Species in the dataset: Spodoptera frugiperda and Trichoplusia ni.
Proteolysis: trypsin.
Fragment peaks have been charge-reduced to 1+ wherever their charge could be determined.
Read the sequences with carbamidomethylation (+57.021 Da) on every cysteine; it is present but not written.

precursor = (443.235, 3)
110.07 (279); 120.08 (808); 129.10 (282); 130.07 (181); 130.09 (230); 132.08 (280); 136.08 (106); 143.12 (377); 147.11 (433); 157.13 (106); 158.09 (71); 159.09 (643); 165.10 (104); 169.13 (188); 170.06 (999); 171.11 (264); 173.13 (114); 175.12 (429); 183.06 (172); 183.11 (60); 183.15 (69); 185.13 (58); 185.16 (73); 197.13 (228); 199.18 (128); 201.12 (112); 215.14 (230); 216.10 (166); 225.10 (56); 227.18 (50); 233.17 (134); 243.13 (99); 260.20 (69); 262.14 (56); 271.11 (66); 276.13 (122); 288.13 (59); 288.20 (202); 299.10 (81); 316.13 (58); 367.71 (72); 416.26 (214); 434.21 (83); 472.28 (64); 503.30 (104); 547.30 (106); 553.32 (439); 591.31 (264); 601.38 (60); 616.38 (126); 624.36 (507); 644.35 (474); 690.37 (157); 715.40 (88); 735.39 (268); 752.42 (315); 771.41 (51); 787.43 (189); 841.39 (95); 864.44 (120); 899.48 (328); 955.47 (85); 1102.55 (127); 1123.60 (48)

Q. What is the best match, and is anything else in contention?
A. WELFQAHQLR
Est. probability: 0.99

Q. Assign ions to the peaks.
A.
- y1, 175.12
- y2, 288.20
- y3, 416.26
- y4, 553.32
- y5, 624.36
- y6, 752.42
- y7, 899.48
- b2, 316.13
- y1-NH3, 158.09
- y6-NH3, 735.39
- y9-H2O, 1123.60
- a2, 288.13
- immonium H, 110.07
- immonium F, 120.08
- immonium W, 159.09

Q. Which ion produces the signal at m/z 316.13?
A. m/z 316.13 is identified as b2, representing the first 2 residues (WE), charge 1+.

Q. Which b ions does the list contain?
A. b2.

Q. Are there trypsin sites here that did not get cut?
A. None were missed.